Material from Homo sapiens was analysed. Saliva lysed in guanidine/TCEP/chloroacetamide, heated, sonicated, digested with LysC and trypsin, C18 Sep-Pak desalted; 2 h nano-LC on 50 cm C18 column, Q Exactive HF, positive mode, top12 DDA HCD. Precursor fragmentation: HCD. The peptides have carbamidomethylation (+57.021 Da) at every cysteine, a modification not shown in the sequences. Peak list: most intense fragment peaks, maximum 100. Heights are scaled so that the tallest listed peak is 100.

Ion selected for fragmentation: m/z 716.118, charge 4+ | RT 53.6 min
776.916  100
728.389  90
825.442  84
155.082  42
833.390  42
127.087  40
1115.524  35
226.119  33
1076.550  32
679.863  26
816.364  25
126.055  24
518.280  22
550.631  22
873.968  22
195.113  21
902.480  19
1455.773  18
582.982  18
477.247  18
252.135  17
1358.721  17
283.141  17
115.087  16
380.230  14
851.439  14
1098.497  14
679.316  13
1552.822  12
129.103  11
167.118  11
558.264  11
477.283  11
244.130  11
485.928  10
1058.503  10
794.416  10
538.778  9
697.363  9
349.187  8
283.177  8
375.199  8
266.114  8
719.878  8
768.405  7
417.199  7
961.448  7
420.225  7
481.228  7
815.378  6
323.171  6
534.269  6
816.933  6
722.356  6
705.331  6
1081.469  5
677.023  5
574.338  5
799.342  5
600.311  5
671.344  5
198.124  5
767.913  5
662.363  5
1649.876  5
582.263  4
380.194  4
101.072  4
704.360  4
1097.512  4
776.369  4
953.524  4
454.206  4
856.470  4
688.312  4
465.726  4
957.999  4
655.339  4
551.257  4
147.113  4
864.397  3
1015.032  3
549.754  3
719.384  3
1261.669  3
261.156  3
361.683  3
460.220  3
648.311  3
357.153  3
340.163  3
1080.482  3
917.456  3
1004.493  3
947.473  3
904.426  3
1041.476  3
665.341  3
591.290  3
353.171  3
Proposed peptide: GPPPQGGNQPQGPPPPPGKPQGPPPQGGNK
Match probability: 0.70
Close rivals: PGPPQGGNQPQGPPPPPGKPQGPPPQGGNK 0.30
The order of two neighbouring residues is in doubt.
Measured neutral mass: 2860.443 Da
What each peak is (top candidate): y1 at 147.113 | y2 at 261.156 | y4 at 375.199 | y6 at 600.311 | y7 at 697.363 | y8 at 794.416 | y9 at 851.439 | y11 at 1076.550 | y11++ at 538.778 | y13 at 1261.669 | y14 at 1358.721 | y14++ at 679.863 | y15 at 1455.773 | y15++ at 728.389 | y15+++ at 485.928 | y16 at 1552.822 | y16++ at 776.916 | y16+++ at 518.280 | y17 at 1649.876 | y17++ at 825.442 | y17+++ at 550.631 | y18++ at 873.968 | y18+++ at 582.982 | y19++ at 902.480 | y21++ at 1015.032 | y21+++ at 677.023 | b2 at 155.082 | b3 at 252.135 | b4 at 349.187 | b5 at 477.247 | b6 at 534.269 | b7 at 591.290 | b8 at 705.331 | b9 at 833.390 | b11 at 1058.503 | b12 at 1115.524 | y1-H2O at 129.103 | y2-NH3 at 244.130 | y14-NH3++ at 671.344 | y15-NH3++ at 719.878 | y16-NH3++ at 768.405 | y17-NH3++ at 816.933 | y20-NH3++ at 957.999 | b5-NH3 at 460.220 | b8-NH3 at 688.312 | b9-H2O at 815.378 | b9-NH3 at 816.364 | b11-NH3 at 1041.476 | b12-H2O at 1097.512 | b12-NH3 at 1098.497 | a2 at 127.087 | internal-PP-CO at 167.118 | internal-PP at 195.113 | internal-PQ-CO at 198.124 | internal-PQ at 226.119 | internal-PQG at 283.141 | internal-PGK at 283.177 | internal-PPQ at 323.171 | internal-NQP at 340.163 | internal-QGGN at 357.153 | internal-PPQG at 380.194 | internal-PPGK at 380.230 | internal-PPPQ at 420.225 | internal-PQGGN at 454.206 | internal-PPPGK at 477.283 | internal-PPQGGN at 551.257 | internal-PPPPGK at 574.338 | internal-PQGGNQ at 582.263 | imm. Q at 101.072